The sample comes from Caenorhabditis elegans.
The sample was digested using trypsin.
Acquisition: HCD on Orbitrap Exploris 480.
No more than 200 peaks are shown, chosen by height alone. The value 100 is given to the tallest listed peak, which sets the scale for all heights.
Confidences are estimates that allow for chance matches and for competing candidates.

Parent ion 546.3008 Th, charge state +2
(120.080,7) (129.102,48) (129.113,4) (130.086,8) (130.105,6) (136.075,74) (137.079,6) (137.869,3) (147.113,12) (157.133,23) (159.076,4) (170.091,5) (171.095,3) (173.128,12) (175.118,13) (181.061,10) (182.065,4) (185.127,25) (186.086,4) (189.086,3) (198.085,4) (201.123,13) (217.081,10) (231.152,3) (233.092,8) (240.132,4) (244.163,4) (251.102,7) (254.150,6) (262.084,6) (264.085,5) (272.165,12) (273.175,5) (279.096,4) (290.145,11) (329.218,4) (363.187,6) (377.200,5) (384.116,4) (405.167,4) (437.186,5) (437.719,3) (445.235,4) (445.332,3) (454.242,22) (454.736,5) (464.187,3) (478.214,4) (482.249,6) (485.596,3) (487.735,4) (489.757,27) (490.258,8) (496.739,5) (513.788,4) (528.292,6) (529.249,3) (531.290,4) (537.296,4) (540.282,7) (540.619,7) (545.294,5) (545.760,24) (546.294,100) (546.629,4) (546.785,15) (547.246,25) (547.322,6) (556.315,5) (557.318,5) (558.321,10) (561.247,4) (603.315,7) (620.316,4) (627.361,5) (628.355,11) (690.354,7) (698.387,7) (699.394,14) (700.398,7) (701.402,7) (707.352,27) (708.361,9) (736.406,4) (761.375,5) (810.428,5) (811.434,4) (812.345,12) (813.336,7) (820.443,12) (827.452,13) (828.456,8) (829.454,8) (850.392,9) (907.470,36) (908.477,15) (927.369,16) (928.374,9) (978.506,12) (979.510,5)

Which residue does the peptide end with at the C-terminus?
Residue: lysine (K).

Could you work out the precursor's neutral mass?
Subtract 1.00728 from the m/z and multiply the result by 2: 1090.587 Da.

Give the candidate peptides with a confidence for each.
LASISKDTEK (confidence 0.99)

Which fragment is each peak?
129.10 is y1-H2O+, 130.09 is y1-NH3+, 130.11 is y1-H2O+ M+1, 147.11 is y1+, 157.13 is a2+, 185.13 is b2+, 244.16 is a3+, 254.15 is b3-H2O+, 272.17 is b3+, 329.22 is ISK internal, 377.20 is y3+, 445.24 is y8-H2O++, 454.24 is y8++, 489.76 is y9++, 490.26 is y9++ M+1, 537.30 is precursor-H2O++, 620.32 is y5+, 707.35 is y6+, 708.36 is y6+ M+1, 820.44 is y7+, 907.47 is y8+, 908.48 is y8+ M+1, 978.51 is y9+, 979.51 is y9+ M+1

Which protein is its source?
Lupus La protein (ssb-1, O01806), residues 57 to 66.

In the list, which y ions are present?
y1, y3, y5, y6, y7, y8 and y9.

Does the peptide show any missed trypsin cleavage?
1 left uncut: after K6.

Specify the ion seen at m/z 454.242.
Identity of m/z 454.242: y8++ - the last 8 residues (SISKDTEK), charge 2+.